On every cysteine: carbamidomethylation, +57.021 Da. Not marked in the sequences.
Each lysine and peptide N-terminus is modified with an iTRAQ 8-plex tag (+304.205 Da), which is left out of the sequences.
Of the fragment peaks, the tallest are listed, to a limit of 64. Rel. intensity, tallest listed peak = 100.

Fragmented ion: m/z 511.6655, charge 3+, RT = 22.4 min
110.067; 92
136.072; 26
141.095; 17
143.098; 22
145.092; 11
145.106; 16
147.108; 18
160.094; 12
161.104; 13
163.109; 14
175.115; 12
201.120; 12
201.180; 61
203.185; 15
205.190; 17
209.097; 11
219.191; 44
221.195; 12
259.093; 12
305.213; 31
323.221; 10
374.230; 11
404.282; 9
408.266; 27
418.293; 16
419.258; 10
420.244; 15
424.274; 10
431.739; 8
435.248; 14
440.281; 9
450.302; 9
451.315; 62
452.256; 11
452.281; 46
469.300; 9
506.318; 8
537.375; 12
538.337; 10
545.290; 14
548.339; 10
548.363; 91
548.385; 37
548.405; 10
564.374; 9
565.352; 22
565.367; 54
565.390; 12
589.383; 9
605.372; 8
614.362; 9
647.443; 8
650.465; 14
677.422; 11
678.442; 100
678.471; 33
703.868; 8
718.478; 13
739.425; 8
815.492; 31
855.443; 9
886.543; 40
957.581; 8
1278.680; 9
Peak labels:
intact tag	305.213
y1+	451.315
b1+	452.281
a2+	537.375
y2+	548.363
b2+	565.367
y3+	647.443
a3+	650.465
b3+	678.442
y4+	718.478
b4+	815.492
b5+	886.543
Best hit: FLLHAVPK (99%)
Molecular formula: C60[13C]14H121N17[15N]2O15
Precursor mass error: +3.0 ppm
Bonds covered: 7 of 7
Measured neutral mass: 1531.975 Da
Residues whose order the peaks leave open: none

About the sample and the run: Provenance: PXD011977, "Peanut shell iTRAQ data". Source organism: Arachis hypogaea. Sample details: run type: fraction series; material: shell; extract: high-pH reversed-phase peptide fraction; itraq channels: mixed treatment conditions. Protein digestion was performed with trypsin. Recorded on TripleTOF 5600.